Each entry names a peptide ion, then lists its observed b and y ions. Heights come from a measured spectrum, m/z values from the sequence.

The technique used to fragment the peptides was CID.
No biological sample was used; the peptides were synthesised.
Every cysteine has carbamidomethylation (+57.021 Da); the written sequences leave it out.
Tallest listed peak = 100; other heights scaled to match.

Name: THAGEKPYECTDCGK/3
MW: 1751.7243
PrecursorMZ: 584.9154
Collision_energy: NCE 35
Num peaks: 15
239.114 13 b2
240.100 2 y4 2+
310.151 4 b3
364.165 9 y3
496.215 2 b5
565.218 4 y9 2+
624.310 1 b6
629.266 2 y10 2+
695.291 6 b12 2+
722.298 24 y12 2+
740.270 4 y6
757.816 100 y13 2+
775.306 1 b13 2+
869.313 2 y7
1129.429 7 y9

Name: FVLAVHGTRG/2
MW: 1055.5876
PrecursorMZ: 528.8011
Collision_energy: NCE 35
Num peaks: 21
232.140 3 y2
247.144 39 b2
264.138 21 y5 2+
313.672 13 y6 2+
333.188 10 y3
334.200 2 b6 2+
349.191 22 y7 2+
360.228 25 b3
390.210 74 y4
405.733 100 y8 2+
413.235 4 b8 2+
431.265 41 b4
455.267 26 y9 2+
491.285 28 b9 2+
626.337 72 y6
667.393 34 b6
697.374 65 y7
724.414 5 b7
810.458 68 y8
825.462 2 b8
909.526 4 y9

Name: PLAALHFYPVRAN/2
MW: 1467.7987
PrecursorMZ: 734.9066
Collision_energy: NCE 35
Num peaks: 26
211.144 2 b2
282.181 14 b3
353.218 28 b4
360.199 1 y3
466.302 17 b5
502.259 6 y8 2+
505.777 6 b9 2+
556.320 68 y5
558.801 7 y9 2+
594.320 11 y10 2+
603.361 69 b6
629.838 32 y11 2+
633.361 35 b11 2+
668.880 88 b12 2+
686.380 25 y12 2+
719.383 54 y6
750.430 32 b7
866.452 72 y7
913.493 50 b8
1003.511 100 y8
1109.614 10 b10
1116.595 19 y9
1187.632 9 y10
1258.669 2 y11
1265.715 1 b11
1336.752 1 b12

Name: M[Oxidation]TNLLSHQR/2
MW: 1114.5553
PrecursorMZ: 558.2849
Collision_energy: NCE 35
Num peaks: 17
175.119 4 y1
249.090 17 b2
303.178 19 y2
363.133 8 b3
434.243 10 y7 2+
440.236 23 y3
476.217 38 b4
484.767 4 y8 2+
527.268 100 y4
589.301 8 b5
640.353 54 y5
676.333 2 b6
753.437 19 y6
813.392 8 b7
867.480 21 y7
941.451 6 b8
968.527 4 y8

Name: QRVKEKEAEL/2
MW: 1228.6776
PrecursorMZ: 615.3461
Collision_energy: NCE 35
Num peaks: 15
285.167 3 b2
384.235 2 b3
385.238 3 b6 2+
449.759 3 b7 2+
485.277 28 b8 2+
512.330 8 b4
549.799 100 b9 2+
551.317 6 y9 2+
589.319 9 y5
641.373 9 b5
718.362 5 y6
769.468 11 b6
898.510 9 b7
945.525 5 y8
969.548 3 b8

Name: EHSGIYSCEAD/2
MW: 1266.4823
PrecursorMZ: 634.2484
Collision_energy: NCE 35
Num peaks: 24
205.082 8 y2
267.109 3 b2
334.124 5 y3
344.158 1 b6 2+
354.141 2 b3
387.674 1 b7 2+
411.162 2 b4
467.690 4 b8 2+
494.155 18 y4
524.246 40 b5
532.211 29 b9 2+
567.730 100 b10 2+
569.727 1 y10 2+
581.187 33 y5
687.310 49 b6
744.250 31 y6
774.342 23 b7
857.335 1 y7
914.356 2 y8
934.372 13 b8
1001.388 4 y9
1063.415 33 b9
1134.452 9 b10
1138.447 2 y10

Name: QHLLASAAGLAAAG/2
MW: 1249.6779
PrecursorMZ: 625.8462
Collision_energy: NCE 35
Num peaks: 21
218.114 1 y3
289.151 3 y4
459.256 3 y6
481.775 12 b10 2+
492.293 2 b4
517.293 30 b11 2+
530.293 10 y7
552.812 100 b12 2+
561.817 1 y13 2+
563.330 4 b5
588.330 87 b13 2+
601.330 3 y8
650.362 2 b6
688.362 3 y9
721.399 3 b7
759.400 2 y10
792.436 6 b8
849.458 4 b9
962.542 12 b10
1033.579 9 b11
1104.616 2 b12

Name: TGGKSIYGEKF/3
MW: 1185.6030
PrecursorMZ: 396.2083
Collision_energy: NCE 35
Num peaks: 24
159.076 8 b2
166.086 29 y1
172.600 1 b4 2+
212.116 4 y3 2+
240.626 7 y4 2+
272.658 2 b6 2+
294.181 6 y2
322.158 42 y5 2+
344.193 1 b4
354.190 28 b7 2+
378.700 14 y6 2+
382.701 6 b8 2+
423.224 3 y3
431.225 2 b5
447.222 1 b9 2+
480.245 87 y4
486.263 2 y8 2+
511.269 6 b10 2+
514.774 75 y9 2+
543.285 100 y10 2+
544.309 54 b6
643.309 27 y5
707.372 3 b7
893.436 2 b9

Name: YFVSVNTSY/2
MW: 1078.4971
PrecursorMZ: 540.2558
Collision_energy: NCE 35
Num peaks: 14
182.081 24 y1
269.113 22 y2
311.139 9 b2
370.161 12 y3
410.207 13 b3
484.204 100 y4
497.239 9 b4
583.272 4 y5
596.308 64 b5
670.304 14 y6
710.351 16 b6
769.373 5 y7
811.398 6 b7
898.430 29 b8

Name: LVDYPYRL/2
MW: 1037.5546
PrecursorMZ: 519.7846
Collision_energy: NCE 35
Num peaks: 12
213.160 24 b2
288.203 1 y2
328.187 18 b3
451.266 3 y3
454.237 10 b7 2+
463.243 22 y7 2+
491.250 20 b4
548.319 58 y4
588.303 1 b5
711.382 20 y5
826.409 100 y6
925.478 2 y7

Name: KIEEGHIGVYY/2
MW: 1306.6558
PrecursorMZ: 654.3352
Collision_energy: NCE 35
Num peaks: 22
242.186 2 b2
345.145 45 y2
347.680 2 b6 2+
371.229 2 b3
404.703 2 y7 2+
432.732 18 b8 2+
482.267 39 b9 2+
500.271 4 b4
501.234 4 y4
557.293 2 b5
563.798 100 b10 2+
614.318 8 y5
694.352 16 b6
751.377 2 y6
807.436 28 b7
808.399 16 y7
864.457 7 b8
937.441 7 y8
963.526 61 b9
1066.484 16 y9
1126.589 4 b10
1179.568 15 y10

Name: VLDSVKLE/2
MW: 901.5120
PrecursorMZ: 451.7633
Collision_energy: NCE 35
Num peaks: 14
148.060 2 y1
213.160 34 b2
261.145 3 y2
328.187 9 b3
389.239 6 y3
402.229 2 y7 2+
415.219 4 b4
488.308 5 y4
514.287 3 b5
575.340 12 y5
642.382 2 b6
690.367 100 y6
755.466 6 b7
803.451 4 y7

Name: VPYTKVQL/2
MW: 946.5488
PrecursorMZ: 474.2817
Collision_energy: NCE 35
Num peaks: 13
197.128 5 b2
359.229 1 y3
360.192 2 b3
376.221 7 y6 2+
408.734 1 b7 2+
424.747 100 y7 2+
487.324 3 y4
588.372 10 y5
589.334 3 b5
688.403 1 b6
751.435 24 y6
816.461 1 b7
848.488 6 y7